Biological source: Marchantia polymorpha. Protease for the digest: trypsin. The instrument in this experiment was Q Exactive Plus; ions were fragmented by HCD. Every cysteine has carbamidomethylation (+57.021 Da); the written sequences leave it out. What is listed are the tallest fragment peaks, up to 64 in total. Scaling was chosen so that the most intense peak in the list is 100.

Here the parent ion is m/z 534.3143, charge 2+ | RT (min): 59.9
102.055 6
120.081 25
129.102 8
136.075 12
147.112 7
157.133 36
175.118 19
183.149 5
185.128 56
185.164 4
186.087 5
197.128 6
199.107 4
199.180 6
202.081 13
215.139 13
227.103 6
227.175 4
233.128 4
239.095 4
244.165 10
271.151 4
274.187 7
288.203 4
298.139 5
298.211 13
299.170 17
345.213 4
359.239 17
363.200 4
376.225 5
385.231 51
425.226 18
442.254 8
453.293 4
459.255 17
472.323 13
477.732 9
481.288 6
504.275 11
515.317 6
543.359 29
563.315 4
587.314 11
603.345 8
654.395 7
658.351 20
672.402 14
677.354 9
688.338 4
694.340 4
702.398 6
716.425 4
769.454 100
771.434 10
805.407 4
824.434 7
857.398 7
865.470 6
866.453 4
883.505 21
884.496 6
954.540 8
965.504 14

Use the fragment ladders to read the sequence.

The neutral mass calculated from the precursor m/z 534.3143 and charge 2+ is 1066.614 Da.

y ladder, starting at 19.018 for water plus a proton, read from the C-terminus:
y1 175.118: +156.100 = R
y2 288.203: +113.085 = L/I
y3 359.239: +71.036 = A
y4 472.323: +113.084 = L/I
y5 543.359: +71.036 = A
y6 672.402: +129.043 = E
y7 769.454: +97.052 = P
y8 883.505: +114.051 = N
y9 954.540: +71.035 = A
Beyond the last y ion, up to the whole peptide (MH+): 113.08 = L/I

With a proton (1.007) as the starting point, the b ladder from the N-terminus reads:
b2 185.128: +184.121 = perhaps A + L/I (order unknown)
b3 299.170: +114.042 = N

The matching sequence is LANPEAIAIR, which has a calculated mass of 1066.613 Da. Telling L from I takes more than these masses.

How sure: 99%
Assigned peaks:
Imm-E 102.055
a2 157.133
y1 175.118
b2 185.128
int(AN) 186.087
int(PE-CO) 199.107
int(PE) 227.103
y2 288.203
int(PEA) 298.139
int(IAI) 298.211
b3 299.170
y3 359.239
y7-H2O^2+ 376.225
y7^2+ 385.231
y8^2+ 442.254
y4 472.323
y5 543.359
y6-H2O 654.395
y6 672.402
y7 769.454
y8 883.505
y9 954.540